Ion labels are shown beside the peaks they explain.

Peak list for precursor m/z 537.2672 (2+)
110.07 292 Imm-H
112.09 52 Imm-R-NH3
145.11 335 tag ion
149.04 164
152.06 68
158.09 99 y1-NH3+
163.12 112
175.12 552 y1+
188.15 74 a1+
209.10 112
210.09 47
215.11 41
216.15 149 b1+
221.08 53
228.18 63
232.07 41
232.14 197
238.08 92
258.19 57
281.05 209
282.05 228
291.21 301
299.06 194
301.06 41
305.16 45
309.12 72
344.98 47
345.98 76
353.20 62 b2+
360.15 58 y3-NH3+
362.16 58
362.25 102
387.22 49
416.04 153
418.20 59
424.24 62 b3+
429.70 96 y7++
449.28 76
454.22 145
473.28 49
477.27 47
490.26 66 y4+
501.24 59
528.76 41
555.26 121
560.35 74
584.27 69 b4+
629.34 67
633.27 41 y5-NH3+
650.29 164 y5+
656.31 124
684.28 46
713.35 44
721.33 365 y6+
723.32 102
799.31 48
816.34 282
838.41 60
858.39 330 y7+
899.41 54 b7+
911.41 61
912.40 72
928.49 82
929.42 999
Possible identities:
1. [iTRAQ4plex]-AHAC[Carbamidomethyl]LSDR (0.99)
Mods: an iTRAQ 4-plex tag on the N-terminus and carbamidomethylation on C4; Molecular formula: C40[13C]3H72N15[15N]O14S; Theoretical neutral mass: 1072.5206 Da; Precursor mass error: -0.7 ppm; Share of listed intensity explained: 36%; Bonds covered: 5 of 7; Observed mass: 1072.520 Da; Order taken from the database: L5-D7

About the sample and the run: The biological source of the sample is Mus musculus. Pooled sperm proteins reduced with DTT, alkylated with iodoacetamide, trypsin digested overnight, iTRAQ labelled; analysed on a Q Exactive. Protein cleavage by trypsin. Analysis was carried out on Q Exactive.